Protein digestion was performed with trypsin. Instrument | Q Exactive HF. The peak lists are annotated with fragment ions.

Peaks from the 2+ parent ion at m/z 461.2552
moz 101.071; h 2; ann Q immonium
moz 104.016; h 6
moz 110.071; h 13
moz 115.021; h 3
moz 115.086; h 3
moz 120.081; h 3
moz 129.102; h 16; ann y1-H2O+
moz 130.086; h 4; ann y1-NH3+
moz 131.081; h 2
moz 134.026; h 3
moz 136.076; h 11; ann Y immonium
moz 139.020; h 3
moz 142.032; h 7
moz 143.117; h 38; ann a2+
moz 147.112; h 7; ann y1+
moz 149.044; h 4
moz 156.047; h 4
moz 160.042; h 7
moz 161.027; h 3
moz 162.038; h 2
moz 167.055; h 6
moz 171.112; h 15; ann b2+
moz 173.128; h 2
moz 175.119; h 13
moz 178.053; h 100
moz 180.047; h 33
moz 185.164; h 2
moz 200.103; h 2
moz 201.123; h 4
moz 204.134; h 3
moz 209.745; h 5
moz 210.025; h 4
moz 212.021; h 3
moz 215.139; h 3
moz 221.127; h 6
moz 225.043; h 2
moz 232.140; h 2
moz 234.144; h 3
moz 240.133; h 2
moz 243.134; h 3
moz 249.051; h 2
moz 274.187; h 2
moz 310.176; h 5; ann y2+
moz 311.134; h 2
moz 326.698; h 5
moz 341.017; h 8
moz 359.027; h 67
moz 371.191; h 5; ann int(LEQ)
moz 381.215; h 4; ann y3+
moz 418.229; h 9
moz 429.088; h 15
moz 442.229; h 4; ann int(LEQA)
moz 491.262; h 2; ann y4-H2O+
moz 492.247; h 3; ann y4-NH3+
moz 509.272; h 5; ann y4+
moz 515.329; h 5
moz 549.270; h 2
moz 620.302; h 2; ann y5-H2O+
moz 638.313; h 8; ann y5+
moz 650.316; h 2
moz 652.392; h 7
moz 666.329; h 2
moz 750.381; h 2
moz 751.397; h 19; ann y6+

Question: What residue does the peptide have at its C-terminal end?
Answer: Lysine, written K.

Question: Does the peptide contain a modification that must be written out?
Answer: No modification to report.

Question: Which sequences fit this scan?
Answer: AVLEQAYK (confidence 0.99)